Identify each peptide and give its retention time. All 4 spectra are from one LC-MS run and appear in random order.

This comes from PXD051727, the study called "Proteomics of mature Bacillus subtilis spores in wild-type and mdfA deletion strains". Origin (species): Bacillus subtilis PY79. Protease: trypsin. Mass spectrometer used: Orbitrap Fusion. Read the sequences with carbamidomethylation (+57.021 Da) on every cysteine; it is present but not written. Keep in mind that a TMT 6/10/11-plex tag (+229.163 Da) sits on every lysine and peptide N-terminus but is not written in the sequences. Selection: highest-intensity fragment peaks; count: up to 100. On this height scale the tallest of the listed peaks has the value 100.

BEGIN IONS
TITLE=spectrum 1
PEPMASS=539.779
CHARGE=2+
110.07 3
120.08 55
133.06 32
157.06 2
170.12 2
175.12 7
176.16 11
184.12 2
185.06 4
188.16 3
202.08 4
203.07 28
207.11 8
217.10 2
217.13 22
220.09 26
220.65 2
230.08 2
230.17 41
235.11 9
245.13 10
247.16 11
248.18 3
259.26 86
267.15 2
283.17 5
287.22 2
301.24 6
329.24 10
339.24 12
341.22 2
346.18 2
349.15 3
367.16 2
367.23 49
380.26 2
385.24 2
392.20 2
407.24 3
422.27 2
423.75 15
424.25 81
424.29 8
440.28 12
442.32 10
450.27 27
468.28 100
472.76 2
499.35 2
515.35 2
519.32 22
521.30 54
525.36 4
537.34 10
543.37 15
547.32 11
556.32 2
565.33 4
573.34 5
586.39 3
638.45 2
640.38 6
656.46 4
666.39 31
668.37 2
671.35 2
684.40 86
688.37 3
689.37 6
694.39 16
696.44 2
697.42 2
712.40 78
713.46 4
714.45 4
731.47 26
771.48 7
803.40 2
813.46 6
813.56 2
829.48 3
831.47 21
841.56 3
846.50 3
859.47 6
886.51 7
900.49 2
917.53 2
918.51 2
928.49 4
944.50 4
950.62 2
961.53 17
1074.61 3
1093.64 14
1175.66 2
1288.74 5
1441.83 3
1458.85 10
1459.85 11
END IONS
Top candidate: HTPFFSN
P(correct): 99%
Peak identities:
m/z 110.07: Imm-H
m/z 120.08: Imm-F
m/z 133.06: y1
m/z 202.08: y2-H2O
m/z 203.07: y2-NH3
m/z 220.09: y2
m/z 230.17: whole tag
m/z 339.24: a1
m/z 346.18: int TPF
m/z 349.15: y3-H2O
m/z 367.16: y3
m/z 367.23: b1
m/z 392.20: int PFF
m/z 440.28: a2
m/z 450.27: b2-H2O
m/z 468.28: b2
m/z 537.34: a3
m/z 547.32: b3-H2O
m/z 565.33: b3
m/z 684.40: a4
m/z 694.39: b4-H2O
m/z 712.40: b4
m/z 831.47: a5
m/z 859.47: b5
m/z 928.49: b6-H2O
RT (min): 44.6

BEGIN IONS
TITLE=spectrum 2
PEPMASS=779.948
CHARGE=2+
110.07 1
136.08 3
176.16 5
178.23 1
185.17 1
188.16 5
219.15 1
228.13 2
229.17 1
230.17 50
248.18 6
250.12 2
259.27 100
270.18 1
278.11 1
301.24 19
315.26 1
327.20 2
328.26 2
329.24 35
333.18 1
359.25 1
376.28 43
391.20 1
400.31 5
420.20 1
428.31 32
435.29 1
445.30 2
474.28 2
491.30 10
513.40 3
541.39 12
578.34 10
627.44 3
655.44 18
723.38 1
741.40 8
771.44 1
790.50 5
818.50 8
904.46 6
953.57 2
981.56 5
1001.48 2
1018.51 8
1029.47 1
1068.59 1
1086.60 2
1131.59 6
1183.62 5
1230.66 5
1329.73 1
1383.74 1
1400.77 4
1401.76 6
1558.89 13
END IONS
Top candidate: VVINYYSN(deam)K
P(correct): 99%
Peak identities:
m/z 136.08: Imm-Y
m/z 228.13: int IN
m/z 230.17: whole tag
m/z 250.12: int NY-CO
m/z 278.11: int NY
m/z 301.24: a1
m/z 327.20: int VIN
m/z 329.24: b1
m/z 359.25: y1-NH3
m/z 376.28: y1
m/z 391.20: int INY
m/z 400.31: a2
m/z 428.31: b2
m/z 474.28: y2-NH3
m/z 491.30: y2
m/z 513.40: a3
m/z 541.39: b3
m/z 578.34: y3
m/z 627.44: a4
m/z 655.44: b4
m/z 741.40: y4
m/z 771.44: p-NH3++
m/z 790.50: a5
m/z 818.50: b5
m/z 904.46: y5
m/z 953.57: a6
m/z 981.56: b6
m/z 1001.48: y6-NH3
m/z 1018.51: y6
m/z 1068.59: b7
m/z 1131.59: y7
m/z 1183.62: b8
m/z 1230.66: y8
m/z 1558.89: p
RT (min): 55.2

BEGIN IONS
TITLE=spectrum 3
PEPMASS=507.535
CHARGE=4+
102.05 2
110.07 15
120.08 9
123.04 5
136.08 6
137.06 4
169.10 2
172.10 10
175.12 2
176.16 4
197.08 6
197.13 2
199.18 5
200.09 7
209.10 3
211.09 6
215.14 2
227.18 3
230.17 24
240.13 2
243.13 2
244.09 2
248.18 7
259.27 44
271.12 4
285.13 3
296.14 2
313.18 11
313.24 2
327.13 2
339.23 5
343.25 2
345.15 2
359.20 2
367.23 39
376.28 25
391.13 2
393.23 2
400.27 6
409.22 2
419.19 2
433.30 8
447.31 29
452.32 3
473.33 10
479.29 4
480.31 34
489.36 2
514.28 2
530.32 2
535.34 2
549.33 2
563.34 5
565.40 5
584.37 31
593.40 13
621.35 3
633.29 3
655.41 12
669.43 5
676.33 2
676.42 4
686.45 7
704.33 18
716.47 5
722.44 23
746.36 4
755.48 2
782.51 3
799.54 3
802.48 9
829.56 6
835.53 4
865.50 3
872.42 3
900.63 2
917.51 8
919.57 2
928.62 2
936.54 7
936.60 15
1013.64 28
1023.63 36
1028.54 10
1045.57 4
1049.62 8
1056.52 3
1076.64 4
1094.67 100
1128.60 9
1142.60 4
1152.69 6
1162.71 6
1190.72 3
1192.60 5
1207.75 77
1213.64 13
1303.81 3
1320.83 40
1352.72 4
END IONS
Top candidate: HLLELM(ox)QDFAHAK
P(correct): 99%
Peak identities:
m/z 102.05: Imm-E
m/z 110.07: Imm-H
m/z 120.08: Imm-F
m/z 230.17: whole tag
m/z 339.23: a1
m/z 367.23: b1
m/z 376.28: y1
m/z 391.13: int M(ox)QD
m/z 393.23: y5-NH3++
m/z 447.31: y2
m/z 452.32: a2
m/z 480.31: b2
m/z 514.28: y7-H2O++
m/z 565.40: a3
m/z 584.37: y3
m/z 593.40: b3
m/z 655.41: y4
m/z 722.44: b4
m/z 802.48: y5
m/z 835.53: b5
m/z 917.51: y6
m/z 1028.54: y7-NH3
m/z 1045.57: y7
m/z 1128.60: y8-CH4SO
m/z 1192.60: y8
RT (min): 60.0

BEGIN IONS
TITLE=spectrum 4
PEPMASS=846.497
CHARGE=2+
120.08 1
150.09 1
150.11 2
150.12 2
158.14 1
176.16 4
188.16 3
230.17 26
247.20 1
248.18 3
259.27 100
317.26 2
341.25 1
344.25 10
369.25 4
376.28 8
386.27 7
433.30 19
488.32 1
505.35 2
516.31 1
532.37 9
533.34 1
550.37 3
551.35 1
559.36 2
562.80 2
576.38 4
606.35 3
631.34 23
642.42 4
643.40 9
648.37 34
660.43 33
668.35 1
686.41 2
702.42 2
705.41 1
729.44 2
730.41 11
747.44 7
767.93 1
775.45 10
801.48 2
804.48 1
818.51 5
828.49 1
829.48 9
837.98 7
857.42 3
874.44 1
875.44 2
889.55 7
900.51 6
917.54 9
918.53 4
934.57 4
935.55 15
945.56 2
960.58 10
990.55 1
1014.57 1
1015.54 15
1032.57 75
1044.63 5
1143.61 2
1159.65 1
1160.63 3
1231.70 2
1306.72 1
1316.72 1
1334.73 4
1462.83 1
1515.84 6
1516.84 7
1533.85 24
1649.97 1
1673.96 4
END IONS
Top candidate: RFDVVAN(deam)QVGK
P(correct): 99%
Peak identities:
m/z 120.08: Imm-F
m/z 230.17: whole tag
m/z 376.28: y1
m/z 386.27: b1
m/z 433.30: y2
m/z 505.35: a2
m/z 516.31: b2-NH3
m/z 532.37: y3
m/z 533.34: b2
m/z 631.34: b3-NH3
m/z 642.42: y4-H2O
m/z 643.40: y4-NH3
m/z 648.37: b3
m/z 660.43: y4
m/z 730.41: b4-NH3
m/z 747.44: b4
m/z 775.45: y5
m/z 828.49: b5-H2O
m/z 829.48: b5-NH3
m/z 837.98: p-NH3++
m/z 889.55: a6
m/z 900.51: b6-NH3
m/z 917.54: b6
m/z 945.56: y7
m/z 1014.57: b7-H2O
m/z 1015.54: b7-NH3
m/z 1032.57: b7
m/z 1044.63: y8
m/z 1143.61: b8-NH3
m/z 1159.65: y9
m/z 1160.63: b8
m/z 1306.72: y10
m/z 1316.72: b10
RT (min): 45.7